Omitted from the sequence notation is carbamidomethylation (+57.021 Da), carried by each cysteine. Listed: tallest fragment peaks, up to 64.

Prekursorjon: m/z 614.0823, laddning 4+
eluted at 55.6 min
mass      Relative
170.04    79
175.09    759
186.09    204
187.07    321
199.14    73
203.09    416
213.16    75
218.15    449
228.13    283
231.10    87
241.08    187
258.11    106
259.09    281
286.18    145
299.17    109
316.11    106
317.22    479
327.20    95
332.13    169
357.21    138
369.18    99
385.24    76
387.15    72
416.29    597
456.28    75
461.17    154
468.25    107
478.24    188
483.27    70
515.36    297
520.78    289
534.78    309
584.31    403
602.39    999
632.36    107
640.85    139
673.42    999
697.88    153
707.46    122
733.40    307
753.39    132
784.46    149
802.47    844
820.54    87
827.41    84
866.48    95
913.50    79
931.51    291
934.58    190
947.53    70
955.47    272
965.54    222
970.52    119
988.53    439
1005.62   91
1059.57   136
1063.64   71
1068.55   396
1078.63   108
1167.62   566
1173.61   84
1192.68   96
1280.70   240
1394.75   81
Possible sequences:
1. AMEEPLRQIVLNAGEEASVVVAK: 99%
Modifications: none
Molecular formula: C106H181N29O35S
Calculated monoisotopic mass: 2452.2996 Da
Precursor error: +0.2 ppm
Matched intensity: 88%
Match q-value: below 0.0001
Species: Cupriavidus necator
Precursor neutral mass: 2452.300 Da
Marked peaks:
- 218.15: y2
- 317.22: y3
- 416.29: y4
- 515.36: y5
- 602.39: y6
- 673.42: y7
- 802.47: y8
- 931.51: y9
- 988.53: y10
- 1059.57: y11
- 1173.61: y12
- 203.09: b2
- 332.13: b3
- 461.17: b4
- 827.41: b7
- 955.47: b8
- 478.24: b8 2+
- 1068.55: b9
- 534.78: b9 2+
- 1167.62: b10
- 584.31: b10 2+
- 1280.70: b11
- 640.85: b11 2+
- 1394.75: b12
- 697.88: b12 2+
- 733.40: b13 2+
- 784.46: y8-H2O
- 913.50: y9-H2O
- 970.52: y10-H2O
- 753.39: b14-NH3 2+
- 175.09: a2
- 186.09: internal NA
- 187.07: internal GE
- 199.14: internal VV
- 213.16: internal IV
- 228.13: internal LN
- 231.10: internal EE-CO
- 241.08: internal EE-H2O
- 258.11: internal AGE
- 259.09: internal EE
- 286.18: internal SVV
- 299.17: internal LNA
- 316.11: internal GEE
- 327.20: internal VLN
- 357.21: internal ASVV
- 385.24: internal SVVV
- 387.15: internal AGEE
- 707.46: internal PLRQIV

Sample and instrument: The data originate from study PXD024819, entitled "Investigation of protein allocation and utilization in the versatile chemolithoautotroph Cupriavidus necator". The sample is from Cupriavidus necator H16. The sample was digested using trypsin. MS2 spectra: HCD, acquired on Q Exactive HF.